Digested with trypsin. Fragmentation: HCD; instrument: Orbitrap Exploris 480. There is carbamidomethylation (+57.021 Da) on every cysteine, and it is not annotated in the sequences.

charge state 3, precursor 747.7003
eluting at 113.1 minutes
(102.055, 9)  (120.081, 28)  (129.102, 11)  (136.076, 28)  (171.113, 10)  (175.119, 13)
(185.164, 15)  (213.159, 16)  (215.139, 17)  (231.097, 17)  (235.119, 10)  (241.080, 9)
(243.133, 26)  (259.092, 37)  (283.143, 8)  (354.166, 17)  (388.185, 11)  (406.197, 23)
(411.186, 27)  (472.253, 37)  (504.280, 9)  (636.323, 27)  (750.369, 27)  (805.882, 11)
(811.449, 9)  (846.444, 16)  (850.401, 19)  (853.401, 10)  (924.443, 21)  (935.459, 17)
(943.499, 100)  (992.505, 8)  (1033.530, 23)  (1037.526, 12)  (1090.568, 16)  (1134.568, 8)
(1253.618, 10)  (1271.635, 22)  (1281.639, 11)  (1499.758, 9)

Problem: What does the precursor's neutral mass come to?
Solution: Mass (neutral) 2240.079 Da, computed as (m/z − 1.00728) × 3.

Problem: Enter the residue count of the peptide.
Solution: Its length is 20 residues.

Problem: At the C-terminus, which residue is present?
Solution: R = arginine.

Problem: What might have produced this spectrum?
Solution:
1. EELGLAEPMPHLASFDLSER [near certain, 99%]

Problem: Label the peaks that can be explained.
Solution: y1 +R = 175.119 | y4 +LSE = 504.280 | y7 +SFD = 853.401 | y8 +A = 924.443 | y9 +L = 1037.526 | y11 +PH = 1271.635 | y11^2 = 636.323 | y13^2 +PM = 750.369 | y15^2 +AE = 850.401 | y17^2 +GL = 935.459 | b2 +EE = 259.092 | y11-H2O = 1253.618 | y14-H2O^2 = 805.882 | b2-H2O = 241.080 | b3-H2O = 354.166 | b4-H2O = 411.186 | a1 = 102.055 | a2 = 231.097 | internal-LG = 171.113 | internal-PH = 235.119 | immonium F = 120.081
Likely interfering peptide: EIYFPPFEQAVR, charge 2, m/z 748.38; its peaks: b2 = 243.133 | b3 = 406.197 | y7 = 846.444 | y8 = 943.499 | y9 = 1090.568